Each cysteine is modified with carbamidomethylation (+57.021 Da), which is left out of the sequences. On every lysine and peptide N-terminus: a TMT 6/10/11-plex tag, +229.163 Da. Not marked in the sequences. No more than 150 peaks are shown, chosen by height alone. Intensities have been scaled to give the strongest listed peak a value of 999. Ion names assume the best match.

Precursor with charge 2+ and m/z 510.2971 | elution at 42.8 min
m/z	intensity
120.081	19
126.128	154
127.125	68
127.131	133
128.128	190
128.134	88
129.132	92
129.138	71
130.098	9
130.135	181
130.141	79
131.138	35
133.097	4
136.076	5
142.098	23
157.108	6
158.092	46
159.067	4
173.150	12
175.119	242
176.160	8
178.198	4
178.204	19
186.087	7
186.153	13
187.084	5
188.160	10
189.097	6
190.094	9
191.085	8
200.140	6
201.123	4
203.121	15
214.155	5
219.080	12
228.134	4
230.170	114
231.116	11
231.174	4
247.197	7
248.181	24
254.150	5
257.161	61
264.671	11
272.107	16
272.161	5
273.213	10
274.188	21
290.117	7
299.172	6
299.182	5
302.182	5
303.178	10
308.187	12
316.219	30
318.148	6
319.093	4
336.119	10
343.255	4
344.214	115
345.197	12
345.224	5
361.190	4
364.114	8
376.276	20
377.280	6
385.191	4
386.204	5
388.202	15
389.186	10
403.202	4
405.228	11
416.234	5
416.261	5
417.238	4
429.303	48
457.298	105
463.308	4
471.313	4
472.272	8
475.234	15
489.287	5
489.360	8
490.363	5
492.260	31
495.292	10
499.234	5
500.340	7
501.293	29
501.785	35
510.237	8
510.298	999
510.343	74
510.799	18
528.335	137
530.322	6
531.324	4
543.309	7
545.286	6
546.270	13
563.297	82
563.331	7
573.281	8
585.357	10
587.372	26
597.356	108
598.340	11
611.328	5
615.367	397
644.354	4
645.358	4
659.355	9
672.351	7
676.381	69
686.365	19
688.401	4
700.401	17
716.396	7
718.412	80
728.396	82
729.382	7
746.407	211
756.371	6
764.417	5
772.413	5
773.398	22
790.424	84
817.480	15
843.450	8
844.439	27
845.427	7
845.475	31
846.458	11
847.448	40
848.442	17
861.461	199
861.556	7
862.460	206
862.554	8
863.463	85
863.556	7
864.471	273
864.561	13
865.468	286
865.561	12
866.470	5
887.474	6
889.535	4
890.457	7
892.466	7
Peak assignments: 175.119 [y1 +R], 274.188 [y2 +V], 405.228 [y3 +M], 492.260 [y4 +S], 563.297 [y5 +A], 676.381 [y6 +I], 344.214 [b1 +N], 457.298 [b2 +I], 528.335 [b3 +A], 615.367 [b4 +S], 746.407 [b5 +M], 845.475 [b6 +V], 157.108 [y1-H2O], 158.092 [y1-NH3], 257.161 [y2-NH3], 388.202 [y3-NH3], 475.234 [y4-NH3], 545.286 [y5-H2O], 546.270 [y5-NH3], 659.355 [y6-NH3], 597.356 [b4-H2O], 598.340 [b4-NH3], 728.396 [b5-H2O], 729.382 [b5-NH3], 316.219 [a1], 429.303 [a2], 500.340 [a3], 587.372 [a4], 718.412 [a5], 817.480 [a6], 501.293 [parent-H2O^2], 501.785 [parent-NH3^2], 510.298 [parent^2], 191.085 [SM-CO internal], 203.121 [MV-CO internal], 219.080 [SM internal], 231.116 [MV internal], 254.150 [IAS-H2O internal], 272.107 [ASM-H2O internal], 272.161 [IAS internal], 290.117 [ASM internal], 318.148 [SMV internal], 389.186 [ASMV internal], 403.202 [IASM internal], 230.170 [intact tag], 126.128 [reporter ion], 127.125 [reporter ion], 127.131 [reporter ion], 128.128 [reporter ion], 128.134 [reporter ion], 129.132 [reporter ion], 129.138 [reporter ion], 130.135 [reporter ion], 130.141 [reporter ion], 131.138 [reporter ion], 231.174 [intact tag M+1], 510.799 [parent^2 M+1]
Top hit: NIASMVR (confidence 99%)
Precursor error: +0.0 ppm
Explained intensity: 69%
Source protein: Glycine N-methyltransferase (Gnmt, Q9QXF8)
Protein positions: 160-166
Observed mass: 1018.580 Da

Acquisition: The sample is from Mus musculus. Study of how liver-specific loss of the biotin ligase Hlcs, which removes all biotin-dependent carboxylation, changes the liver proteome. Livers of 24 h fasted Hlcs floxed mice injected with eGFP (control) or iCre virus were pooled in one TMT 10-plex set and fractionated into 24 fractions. Sample details: run type: fraction series; material: liver; genotype: Hlcs floxed; time: 24 h fasted; tmt mix: eGFP-injected control and iCre-injected Hlcs liver knockout; fraction: 5. Peptides were generated by digestion with trypsin. MS2 spectra: HCD, acquired on Orbitrap Fusion Lumos.